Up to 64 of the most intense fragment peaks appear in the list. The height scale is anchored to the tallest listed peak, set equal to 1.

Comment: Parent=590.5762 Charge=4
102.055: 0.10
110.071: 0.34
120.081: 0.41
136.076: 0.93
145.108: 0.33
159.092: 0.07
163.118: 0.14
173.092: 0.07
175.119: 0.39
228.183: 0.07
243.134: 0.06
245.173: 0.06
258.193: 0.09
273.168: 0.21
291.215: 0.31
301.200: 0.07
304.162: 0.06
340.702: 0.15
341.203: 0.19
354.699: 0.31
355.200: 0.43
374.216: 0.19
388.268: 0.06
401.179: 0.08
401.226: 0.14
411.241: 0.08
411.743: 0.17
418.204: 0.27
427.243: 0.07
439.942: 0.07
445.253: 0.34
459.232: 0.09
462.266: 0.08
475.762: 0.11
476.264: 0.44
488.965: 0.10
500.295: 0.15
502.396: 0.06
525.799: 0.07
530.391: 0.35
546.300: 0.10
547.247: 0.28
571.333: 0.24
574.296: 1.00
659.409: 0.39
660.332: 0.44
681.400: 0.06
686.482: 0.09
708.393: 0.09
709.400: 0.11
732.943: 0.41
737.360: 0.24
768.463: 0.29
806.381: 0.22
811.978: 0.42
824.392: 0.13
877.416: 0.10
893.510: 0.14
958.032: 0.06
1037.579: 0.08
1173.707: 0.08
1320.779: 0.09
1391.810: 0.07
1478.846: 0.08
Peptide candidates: {"(+144.10)-QTAEYSAFK(+144.10)LENERLK(+144.10)": "90%"}
Modifications: an iTRAQ 4-plex tag on the N-terminus, an iTRAQ 4-plex tag on K9 and an iTRAQ 4-plex tag on K16; Monoisotopic mass: 2358.2909 Da; Matched intensity: 52%; Bond coverage: 9 of 15; Neutral mass: 2358.276 Da; Residues whose order the peaks leave open: K9-L15
Marked peaks: 102.055 is E immonium; 120.081 is F immonium; 136.076 is Y immonium; 145.108 is cleaved tag; 173.092 is int(TA); 243.134 is int(LE); 245.173 is a1; 273.168 is b1; 291.215 is y1; 374.216 is b2; 427.243 is b3-H2O; 439.942 is y8³⁺; 445.253 is b3; 488.965 is y9³⁺; 546.300 is a4; 574.296 is b4; 659.409 is y8²⁺; 732.943 is y9²⁺; 737.360 is b5; 768.463 is y10²⁺; 806.381 is b6-H2O; 811.978 is y11²⁺; 824.392 is b6; 877.416 is b7-H2O; 893.510 is y12²⁺; 958.032 is y13²⁺

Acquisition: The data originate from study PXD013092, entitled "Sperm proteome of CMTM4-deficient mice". The biological source of the sample is Mus musculus. Digested with trypsin. Run on Q Exactive.